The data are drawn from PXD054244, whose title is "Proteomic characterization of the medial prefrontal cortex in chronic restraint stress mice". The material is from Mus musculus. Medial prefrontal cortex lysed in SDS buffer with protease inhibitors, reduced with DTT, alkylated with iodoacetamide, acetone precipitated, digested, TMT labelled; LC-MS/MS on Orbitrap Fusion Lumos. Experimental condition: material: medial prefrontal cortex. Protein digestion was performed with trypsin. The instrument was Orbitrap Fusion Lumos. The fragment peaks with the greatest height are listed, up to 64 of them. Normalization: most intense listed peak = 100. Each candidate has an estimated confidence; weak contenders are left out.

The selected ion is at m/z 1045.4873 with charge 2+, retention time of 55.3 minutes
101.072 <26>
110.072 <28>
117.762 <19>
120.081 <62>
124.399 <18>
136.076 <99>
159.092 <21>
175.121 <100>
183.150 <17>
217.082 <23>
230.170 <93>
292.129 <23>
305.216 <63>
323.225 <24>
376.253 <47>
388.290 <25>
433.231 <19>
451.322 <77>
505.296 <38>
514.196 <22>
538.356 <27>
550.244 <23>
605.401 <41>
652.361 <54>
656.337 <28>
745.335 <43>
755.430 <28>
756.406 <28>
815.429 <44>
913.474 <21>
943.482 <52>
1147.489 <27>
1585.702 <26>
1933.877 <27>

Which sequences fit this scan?
(tmtpro)-AEFYQIC(cam)EFMYER [90%]

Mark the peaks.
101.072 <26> imm. Q
110.072 <28> ?
117.762 <19> ?
120.081 <62> imm. F
124.399 <18> ?
136.076 <99> imm. Y
159.092 <21> ?
175.121 <100> y1
183.150 <17> ?
217.082 <23> ?
230.170 <93> ?
292.129 <23> int YQ
305.216 <63> whole tag
323.225 <24> ?
376.253 <47> b1
388.290 <25> ?
433.231 <19> ?
451.322 <77> ?
505.296 <38> b2
514.196 <22> ?
538.356 <27> ?
550.244 <23> ?
605.401 <41> ?
652.361 <54> b3
656.337 <28> ?
745.335 <43> y5
755.430 <28> ?
756.406 <28> ?
815.429 <44> b4
913.474 <21> ?
943.482 <52> b5
1147.489 <27> y8
1585.702 <26> y11
1933.877 <27> ?

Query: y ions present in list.
y1, y5, y8 and y11.

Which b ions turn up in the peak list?
b1, b2, b3, b4 and b5.

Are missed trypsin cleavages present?
Missed sites: 0.